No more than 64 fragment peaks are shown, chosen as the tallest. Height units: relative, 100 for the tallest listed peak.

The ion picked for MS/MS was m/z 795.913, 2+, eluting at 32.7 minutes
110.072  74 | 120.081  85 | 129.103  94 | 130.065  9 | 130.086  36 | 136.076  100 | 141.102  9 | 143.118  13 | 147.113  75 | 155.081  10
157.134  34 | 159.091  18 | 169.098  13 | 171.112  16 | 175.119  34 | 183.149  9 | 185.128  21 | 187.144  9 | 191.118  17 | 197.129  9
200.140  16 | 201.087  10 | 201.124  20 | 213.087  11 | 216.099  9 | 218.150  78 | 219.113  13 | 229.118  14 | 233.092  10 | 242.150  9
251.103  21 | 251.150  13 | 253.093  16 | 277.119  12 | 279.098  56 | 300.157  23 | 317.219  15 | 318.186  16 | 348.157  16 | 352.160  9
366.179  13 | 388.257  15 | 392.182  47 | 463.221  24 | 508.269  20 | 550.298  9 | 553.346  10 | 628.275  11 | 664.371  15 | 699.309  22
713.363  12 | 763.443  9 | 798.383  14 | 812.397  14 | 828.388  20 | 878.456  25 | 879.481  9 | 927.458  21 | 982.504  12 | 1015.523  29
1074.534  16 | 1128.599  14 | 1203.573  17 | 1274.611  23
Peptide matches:
1. YDLALHDVFEAVAK	99%
Modified residues: none | Calculated mass: 1589.8090 Da | Share of listed intensity explained: 80% | Cleavages seen: 12 of 13 | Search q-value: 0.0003 | Source protein: Cation efflux system protein CzcA (czcA, A0A0K2GDU9) | Position in protein: 206-219 | Measured neutral mass: 1589.811 Da
Peak assignments: 147.113: y1, 218.150: y2, 317.219: y3, 388.257: y4, 664.371: y6, 763.443: y7, 878.456: y8, 1015.523: y9, 508.269: y9 2+, 1128.599: y10, 279.098: b2, 392.182: b3, 463.221: b4, 713.363: b6, 828.388: b7, 927.458: b8, 1074.534: b9, 1203.573: b10, 1274.611: b11, 129.103: y1-H2O, 130.086: y1-NH3, 200.140: y2-H2O, 201.124: y2-NH3, 251.103: a2, 143.118: AV-CO internal, 157.134: LA-CO internal, 171.112: AV internal, 185.128: LA internal, 201.087: EA internal, 229.118: DL internal, 242.150: AVA internal, 251.150: LH internal, 253.093: HD internal, 277.119: FE internal, 300.157: DLA internal, 348.157: FEA internal, 352.160: HDV internal, 366.179: LHD internal, 110.072: H immonium, 120.081: F immonium, 136.076: Y immonium

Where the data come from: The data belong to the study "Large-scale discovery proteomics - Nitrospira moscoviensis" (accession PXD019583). Organism: Nitrospira moscoviensis. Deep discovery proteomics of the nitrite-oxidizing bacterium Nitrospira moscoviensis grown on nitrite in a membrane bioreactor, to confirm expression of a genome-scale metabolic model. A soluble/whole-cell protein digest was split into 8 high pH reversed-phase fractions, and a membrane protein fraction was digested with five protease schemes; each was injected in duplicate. The sample: strain: M-1; genome: NZ_CP011801.1; material: cells; medium: NOB mineral salts medium with nitrite; setting: membrane bioreactor, steady state; extract: membrane protein fraction (DDM solubilised). For digestion, trypsin was used. The instrument was Q Exactive.